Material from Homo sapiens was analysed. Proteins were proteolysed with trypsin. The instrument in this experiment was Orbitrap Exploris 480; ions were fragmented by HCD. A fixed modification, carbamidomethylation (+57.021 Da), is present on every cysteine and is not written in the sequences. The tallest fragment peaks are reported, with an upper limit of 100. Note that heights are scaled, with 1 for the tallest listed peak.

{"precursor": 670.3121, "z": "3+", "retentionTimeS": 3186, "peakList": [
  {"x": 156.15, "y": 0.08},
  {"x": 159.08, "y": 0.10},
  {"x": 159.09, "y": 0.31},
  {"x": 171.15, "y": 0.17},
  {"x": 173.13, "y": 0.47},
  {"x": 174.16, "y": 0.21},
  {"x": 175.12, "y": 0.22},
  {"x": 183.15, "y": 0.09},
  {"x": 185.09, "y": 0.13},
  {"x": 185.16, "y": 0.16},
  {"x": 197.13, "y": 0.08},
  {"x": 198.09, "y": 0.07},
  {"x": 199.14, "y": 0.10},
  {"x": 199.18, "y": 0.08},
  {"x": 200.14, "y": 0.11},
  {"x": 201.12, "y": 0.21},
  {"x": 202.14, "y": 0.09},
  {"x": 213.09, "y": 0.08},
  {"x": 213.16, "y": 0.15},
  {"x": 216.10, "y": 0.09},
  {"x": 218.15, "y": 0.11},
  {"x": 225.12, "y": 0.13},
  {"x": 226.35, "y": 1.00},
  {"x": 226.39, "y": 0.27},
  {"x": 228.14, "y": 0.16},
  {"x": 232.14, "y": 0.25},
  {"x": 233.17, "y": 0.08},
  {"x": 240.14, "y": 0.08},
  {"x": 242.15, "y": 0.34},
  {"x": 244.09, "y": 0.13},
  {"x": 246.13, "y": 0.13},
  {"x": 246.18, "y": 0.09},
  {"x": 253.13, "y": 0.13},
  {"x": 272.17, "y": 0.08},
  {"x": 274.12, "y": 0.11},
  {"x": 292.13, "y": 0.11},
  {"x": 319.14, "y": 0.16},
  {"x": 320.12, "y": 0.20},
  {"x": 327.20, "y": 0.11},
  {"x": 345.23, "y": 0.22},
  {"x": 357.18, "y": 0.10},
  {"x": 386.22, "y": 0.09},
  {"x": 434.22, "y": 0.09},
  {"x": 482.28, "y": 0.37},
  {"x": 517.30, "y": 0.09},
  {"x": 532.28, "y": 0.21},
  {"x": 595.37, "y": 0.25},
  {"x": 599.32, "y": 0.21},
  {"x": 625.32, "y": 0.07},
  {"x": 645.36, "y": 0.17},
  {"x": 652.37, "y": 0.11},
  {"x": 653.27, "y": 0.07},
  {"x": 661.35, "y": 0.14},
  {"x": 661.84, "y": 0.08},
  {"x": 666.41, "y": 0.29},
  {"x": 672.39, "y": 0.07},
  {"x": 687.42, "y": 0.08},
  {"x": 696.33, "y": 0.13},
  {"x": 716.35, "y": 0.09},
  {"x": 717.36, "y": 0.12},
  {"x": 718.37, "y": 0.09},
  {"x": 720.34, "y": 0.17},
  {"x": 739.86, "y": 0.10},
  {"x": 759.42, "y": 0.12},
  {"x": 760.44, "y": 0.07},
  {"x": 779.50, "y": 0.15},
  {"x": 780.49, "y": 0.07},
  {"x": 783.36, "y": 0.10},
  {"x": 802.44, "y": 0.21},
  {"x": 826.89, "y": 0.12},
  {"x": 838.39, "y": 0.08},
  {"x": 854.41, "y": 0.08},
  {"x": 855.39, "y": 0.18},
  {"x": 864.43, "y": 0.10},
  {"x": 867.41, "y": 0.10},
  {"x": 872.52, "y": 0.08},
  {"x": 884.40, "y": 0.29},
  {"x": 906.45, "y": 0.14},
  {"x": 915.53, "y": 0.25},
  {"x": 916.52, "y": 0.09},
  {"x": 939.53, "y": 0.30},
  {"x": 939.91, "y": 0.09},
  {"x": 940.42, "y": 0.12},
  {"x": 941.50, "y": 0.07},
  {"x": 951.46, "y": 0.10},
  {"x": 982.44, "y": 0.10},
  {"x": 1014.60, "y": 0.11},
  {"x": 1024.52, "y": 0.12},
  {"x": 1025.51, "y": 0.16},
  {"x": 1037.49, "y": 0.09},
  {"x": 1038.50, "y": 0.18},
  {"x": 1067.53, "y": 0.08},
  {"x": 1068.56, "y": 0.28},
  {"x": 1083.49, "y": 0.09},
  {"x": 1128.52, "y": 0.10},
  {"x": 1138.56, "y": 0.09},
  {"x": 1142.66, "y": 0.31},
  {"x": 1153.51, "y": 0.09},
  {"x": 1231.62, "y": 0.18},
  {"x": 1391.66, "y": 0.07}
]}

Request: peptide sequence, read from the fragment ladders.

Precursor at m/z 670.3121 and 3+, hence neutral mass 2007.914 Da.

y ladder from the C-terminus, baseline water + proton = 19.018:
y1 175.12: +156.10 = R
y2 232.14: +57.02 = G
y3 345.23: +113.09 = L/I
y4 482.28: +137.05 = H
y5 595.37: +113.09 = L/I
y6 666.41: +71.04 = A
y7 779.50: +113.09 = L/I
y8 939.53: +160.03 = C(+57.02)
y9 1068.56: +129.03 = E
y10 1231.62: +163.06 = Y
y11 1391.66: +160.04 = C(+57.02)
From the last y ion up to MH+: 617.26 = a gap (residues unknown)

Start at 1.007 (a proton) and follow the b series from the N-terminus:
b2 242.15: +241.14 = a gap (could be L/I + Q, in either order)
b3 357.18: +115.03 = D

Given the precursor mass, the b ion at 357.18 and the y ion at 1391.66 break bonds that are 261.09 apart: a gap (could be C(+57.02) + T, or M(+15.99) + N, in either order)

Putting the steps together: {241.14}D{261.09}CYECLALHLGR. This is not a full sequence. Leu and Ile weigh the same, so both are written L.

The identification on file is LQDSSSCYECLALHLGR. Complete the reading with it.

241.14: LQ, 241.143 by calculation
261.09: SSS, 261.096 by calculation
Whole peptide: calculated 2007.914 Da, measured 2007.914.

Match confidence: 99%
Assignments:
175.12,y1
232.14,y2
345.23,y3
482.28,y4
595.37,y5
666.41,y6
779.50,y7
939.53,y8
1068.56,y9
1231.62,y10
1391.66,y11
696.33,y11++
739.86,y12++
783.36,y13++
826.89,y14++
884.40,y15++
242.15,b2
357.18,b3
939.91,y16-NH3++
225.12,b2-NH3
940.42,y16-NH3++ isotope